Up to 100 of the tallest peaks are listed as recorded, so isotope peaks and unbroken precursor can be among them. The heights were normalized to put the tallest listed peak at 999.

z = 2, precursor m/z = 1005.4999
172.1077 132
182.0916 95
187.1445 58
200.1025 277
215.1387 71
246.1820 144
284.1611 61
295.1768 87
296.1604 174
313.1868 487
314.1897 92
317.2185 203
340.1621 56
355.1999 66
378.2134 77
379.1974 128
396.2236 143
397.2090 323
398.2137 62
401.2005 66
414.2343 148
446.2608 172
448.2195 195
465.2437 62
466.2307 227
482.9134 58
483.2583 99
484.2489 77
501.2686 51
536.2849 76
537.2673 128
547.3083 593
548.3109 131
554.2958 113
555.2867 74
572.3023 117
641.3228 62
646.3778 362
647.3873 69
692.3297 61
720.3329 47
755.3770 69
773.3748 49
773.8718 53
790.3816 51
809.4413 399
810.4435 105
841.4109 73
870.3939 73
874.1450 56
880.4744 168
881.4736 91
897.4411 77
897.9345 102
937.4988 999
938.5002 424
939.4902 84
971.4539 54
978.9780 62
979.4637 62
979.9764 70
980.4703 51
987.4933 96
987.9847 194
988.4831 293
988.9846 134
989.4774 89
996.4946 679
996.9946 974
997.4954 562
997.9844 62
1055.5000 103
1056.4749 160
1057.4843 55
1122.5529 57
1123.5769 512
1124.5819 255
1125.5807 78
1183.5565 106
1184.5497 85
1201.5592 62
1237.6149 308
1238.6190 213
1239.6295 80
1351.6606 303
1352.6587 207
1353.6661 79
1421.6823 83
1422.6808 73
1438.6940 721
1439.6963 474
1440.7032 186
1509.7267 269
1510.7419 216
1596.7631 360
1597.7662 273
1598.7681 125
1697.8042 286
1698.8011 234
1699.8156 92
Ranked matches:
  QALTSASNNWGAYVTEAVK (prob. 0.99)
Cleavages seen: 16 of 18
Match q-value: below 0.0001
Protein match: BMP family ABC transporter substrate-binding protein (ABID13_003432, A0AA41FG62)
Protein positions: 301-319
Taxon: Enterocloster citroniae
Measured neutral mass: 2008.985 Da
Stretches of unproven order: Q1-A2, V18-K19
Matched peaks: y2 (246.1820), y3 (317.2185), y4 (446.2608), y5 (547.3083), y6 (646.3778), y7 (809.4413), y8 (880.4744), y9 (937.4988), y10 (1123.5769), y11 (1237.6149), y12 (1351.6606), y13 (1438.6940), y14 (1509.7267), y14^2 (755.3770), y15 (1596.7631), y16 (1697.8042), b2 (200.1025), b3 (313.1868), b4 (414.2343), b5 (501.2686), b6 (572.3023), b8 (773.3748), b12 (1201.5592), y13-NH3 (1421.6823), y15-NH3^2 (790.3816), y17-NH3^2 (897.4411), b2-H2O (182.0916), b3-H2O (295.1768), b3-NH3 (296.1604), b4-H2O (396.2236), b4-NH3 (397.2090), b5-H2O (483.2583), b6-H2O (554.2958), b7-H2O (641.3228), b9-NH3 (870.3939), b10-H2O (1055.5000), b10-NH3 (1056.4749), b12-H2O (1183.5565), a2 (172.1077), p-H2O^2 (996.4946), p-NH3^2 (996.9946), int LT-CO (187.1445), int LT (215.1387), int VTEA (401.2005), b3 M+1 (314.1897), b4-NH3 M+1 (398.2137), y5 M+1 (548.3109), y6 M+1 (647.3873), y7 M+1 (810.4435), y8 M+1 (881.4736), y9 M+1 (938.5002), p-NH3^2 M+1 (997.4954), b10-NH3 M+1 (1057.4843), y10 M+1 (1124.5819), y10 M+2 (1125.5807), b12-H2O M+1 (1184.5497), y11 M+1 (1238.6190), y11 M+2 (1239.6295), y12 M+1 (1352.6587), y12 M+2 (1353.6661), y13-NH3 M+1 (1422.6808), y13 M+1 (1439.6963), y13 M+2 (1440.7032), y14 M+1 (1510.7419), y15 M+1 (1597.7662), y15 M+2 (1598.7681), y16 M+1 (1698.8011), y16 M+2 (1699.8156)

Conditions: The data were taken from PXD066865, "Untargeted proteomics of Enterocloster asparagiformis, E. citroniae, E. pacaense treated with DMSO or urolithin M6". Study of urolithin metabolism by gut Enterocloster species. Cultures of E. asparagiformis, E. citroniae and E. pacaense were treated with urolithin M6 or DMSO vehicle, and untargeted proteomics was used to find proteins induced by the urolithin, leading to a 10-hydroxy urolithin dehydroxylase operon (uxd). Conditions of this sample: material: cell lysate; treatment: vehicle (DMSO); time: 4 h. Digest: trypsin. The instrument in this experiment was Orbitrap Fusion.